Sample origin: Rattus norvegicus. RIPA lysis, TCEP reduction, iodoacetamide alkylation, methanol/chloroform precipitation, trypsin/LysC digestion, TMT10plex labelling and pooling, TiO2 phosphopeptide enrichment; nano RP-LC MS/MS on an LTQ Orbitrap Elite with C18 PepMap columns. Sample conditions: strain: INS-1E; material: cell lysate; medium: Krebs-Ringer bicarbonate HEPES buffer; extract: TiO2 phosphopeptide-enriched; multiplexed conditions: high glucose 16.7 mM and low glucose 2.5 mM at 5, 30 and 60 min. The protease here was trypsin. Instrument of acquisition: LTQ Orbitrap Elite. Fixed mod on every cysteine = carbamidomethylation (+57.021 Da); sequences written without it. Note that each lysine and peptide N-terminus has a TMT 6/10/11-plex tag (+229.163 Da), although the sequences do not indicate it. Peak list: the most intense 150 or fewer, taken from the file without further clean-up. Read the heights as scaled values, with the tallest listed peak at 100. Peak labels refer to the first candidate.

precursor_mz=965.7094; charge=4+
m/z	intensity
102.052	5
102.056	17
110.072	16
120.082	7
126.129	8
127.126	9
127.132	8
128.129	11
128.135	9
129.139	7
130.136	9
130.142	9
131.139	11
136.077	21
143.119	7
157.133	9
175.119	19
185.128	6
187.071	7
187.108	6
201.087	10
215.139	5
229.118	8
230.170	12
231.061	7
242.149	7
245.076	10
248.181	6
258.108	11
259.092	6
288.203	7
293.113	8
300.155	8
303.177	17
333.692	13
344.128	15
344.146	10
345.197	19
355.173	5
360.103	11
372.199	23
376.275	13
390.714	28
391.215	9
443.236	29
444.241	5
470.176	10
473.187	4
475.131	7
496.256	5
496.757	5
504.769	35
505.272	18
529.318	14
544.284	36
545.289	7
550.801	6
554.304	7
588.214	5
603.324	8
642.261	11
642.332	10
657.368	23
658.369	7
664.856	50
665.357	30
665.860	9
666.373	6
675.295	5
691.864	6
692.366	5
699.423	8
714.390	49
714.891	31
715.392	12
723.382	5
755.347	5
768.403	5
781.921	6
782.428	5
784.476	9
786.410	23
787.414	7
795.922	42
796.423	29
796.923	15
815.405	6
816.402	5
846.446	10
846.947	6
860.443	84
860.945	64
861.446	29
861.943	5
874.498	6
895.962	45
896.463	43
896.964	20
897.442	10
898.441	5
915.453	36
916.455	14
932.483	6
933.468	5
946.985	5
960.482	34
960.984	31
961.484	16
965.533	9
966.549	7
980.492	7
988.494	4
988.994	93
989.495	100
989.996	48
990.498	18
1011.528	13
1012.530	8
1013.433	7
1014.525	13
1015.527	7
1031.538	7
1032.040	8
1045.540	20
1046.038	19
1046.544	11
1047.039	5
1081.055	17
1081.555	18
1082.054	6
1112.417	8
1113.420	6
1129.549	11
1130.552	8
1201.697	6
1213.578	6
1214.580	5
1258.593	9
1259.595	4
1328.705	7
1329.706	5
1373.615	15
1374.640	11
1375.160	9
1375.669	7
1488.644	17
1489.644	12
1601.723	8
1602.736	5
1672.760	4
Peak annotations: 175.119: y1 | 303.177: y2 | 470.176: y3 | 642.261: y5 | 755.347: y6 | 1013.433: y8 | 345.197: b1 | 874.498: b5 | 550.801: b7 2+ | 1328.705: b9 | 664.856: b9 2+ | 714.390: b10 2+ | 795.922: b11 2+ | 860.443: b12 2+ | 895.962: b13 2+ | 960.482: b14 2+ | 988.994: b15 2+ | 1045.540: b16 2+ | 1081.055: b17 2+ | 372.199: y3-H3PO4 | 443.236: y4-H3PO4 | 544.284: y5-H3PO4 | 657.368: y6-H3PO4 | 786.410: y7-H3PO4 | 915.453: y8-H3PO4 | 1014.525: y9-H3PO4 | 1129.549: y10-H3PO4 | 1258.593: y11-H3PO4 | 1373.615: y12-H3PO4 | 1488.644: y13-H3PO4 | 1601.723: y14-H3PO4 | 1672.760: y15-H3PO4 | 157.133: internal LA-CO | 185.128: internal LA | 187.071: internal EG | 201.087: internal EA | 215.139: internal LT | 229.118: internal LD | 231.061: internal DD | 242.149: internal GLA | 245.076: internal DE | 258.108: internal AEG | 259.092: internal EE | 293.113: internal YE | 300.155: internal EGL | 344.146: internal LDD | 360.103: internal DDE | 473.187: internal LDDE | 475.131: internal DDED | 102.056: imm E | 136.077: imm Y | 230.170: whole tag | 126.129: reporter ion | 127.126: reporter ion | 127.132: reporter ion | 128.129: reporter ion | 128.135: reporter ion | 129.139: reporter ion | 130.136: reporter ion | 130.142: reporter ion | 131.139: reporter ion | 444.241: y4-H3PO4 iso1 | 545.289: y5-H3PO4 iso1 | 658.369: y6-H3PO4 iso1 | 665.357: b9 2+ iso1 | 665.860: b9 2+ iso2 | 714.891: b10 2+ iso1 | 715.392: b10 2+ iso2 | 787.414: y7-H3PO4 iso1 | 796.423: b11 2+ iso1 | 796.923: b11 2+ iso2 | 860.945: b12 2+ iso1 | 861.446: b12 2+ iso2 | 861.943: b12 2+ iso3 | 896.463: b13 2+ iso1 | 896.964: b13 2+ iso2 | 916.455: y8-H3PO4 iso1 | 960.984: b14 2+ iso1 | 961.484: b14 2+ iso2 | 989.495: b15 2+ iso1 | 989.996: b15 2+ iso2 | 990.498: b15 2+ iso3 | 1015.527: y9-H3PO4 iso1 | 1046.038: b16 2+ iso1 | 1046.544: b16 2+ iso2 | 1047.039: b16 2+ iso3 | 1081.555: b17 2+ iso1 | 1082.054: b17 2+ iso2 | 1130.552: y10-H3PO4 iso1 | 1259.595: y11-H3PO4 iso1 | 1329.706: b9 iso1 | 1489.644: y13-H3PO4 iso1 | 1602.736: y14-H3PO4 iso1
ID: DYRPIPELDVYEAEGLALDDEDVEELTAS[+79.9663]QR, probability 99%
Mods: phosphorylation on S29; Formula: C161[13C]4H257N39[15N]O64P; Precursor error: +4.1 ppm; Explained intensity: 78%; Bonds covered: 18 of 30; Neutral mass: 3858.808 Da